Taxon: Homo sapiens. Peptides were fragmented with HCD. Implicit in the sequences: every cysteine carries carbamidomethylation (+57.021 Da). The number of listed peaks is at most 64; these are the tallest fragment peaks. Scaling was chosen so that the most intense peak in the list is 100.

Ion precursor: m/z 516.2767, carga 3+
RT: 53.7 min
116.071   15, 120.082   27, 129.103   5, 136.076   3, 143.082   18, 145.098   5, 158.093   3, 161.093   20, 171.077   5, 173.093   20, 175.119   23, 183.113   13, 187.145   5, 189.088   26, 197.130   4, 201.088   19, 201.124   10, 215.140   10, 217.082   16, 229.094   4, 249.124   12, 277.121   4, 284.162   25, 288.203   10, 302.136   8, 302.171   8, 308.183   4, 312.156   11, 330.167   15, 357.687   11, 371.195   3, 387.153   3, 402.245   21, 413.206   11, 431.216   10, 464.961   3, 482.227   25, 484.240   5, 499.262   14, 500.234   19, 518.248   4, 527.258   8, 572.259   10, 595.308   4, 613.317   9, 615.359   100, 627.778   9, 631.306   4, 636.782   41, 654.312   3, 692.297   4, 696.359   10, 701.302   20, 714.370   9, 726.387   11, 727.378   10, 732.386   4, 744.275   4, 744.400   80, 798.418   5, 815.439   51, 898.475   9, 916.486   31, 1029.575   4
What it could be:
#1 STISEITAEVNNLR [almost certain]
Elemental formula: C64H111N19O25 | Calculated mass: 1545.7999 Da | Precursor error: +5.4 ppm | Intensity explained: 72% | Measured neutral mass: 1545.808 Da | Residues whose order the peaks leave open: S1-T2, S4-E5, V10-N11
Peak identities: 615.359 (y5); 744.400 (y6); 815.439 (y7); 916.486 (y8); 189.088 (b2); 284.162 (b3-H2O); 175.119 (y1); 402.245 (y3); 173.093 (internal TA); 161.093 (a2); 201.088 (internal AE); 500.234 (b5-H2O); 217.082 (internal SE); 330.167 (internal ISE); 499.262 (y4-NH3); 183.113 (internal IS-H2O); 312.156 (internal ISE-H2O); 726.387 (y6-H2O); 215.140 (internal TI); 727.378 (y6-NH3); 201.124 (internal IS); 288.203 (y2); 431.216 (internal TISE); 613.317 (b6-H2O); 714.370 (b7-H2O); 898.475 (y8-H2O); 302.136 (internal TAE); 302.171 (b3); 171.077 (b2-H2O); 145.098 (internal TA-CO); 798.418 (y7-NH3); 187.145 (internal TI-CO); 1029.575 (y9); 229.094 (internal NN); 732.386 (b7); 518.248 (b5); 308.183 (y5(2+)); 197.130 (internal TI-H2O); 371.195 (b4-H2O); 158.093 (y1-NH3)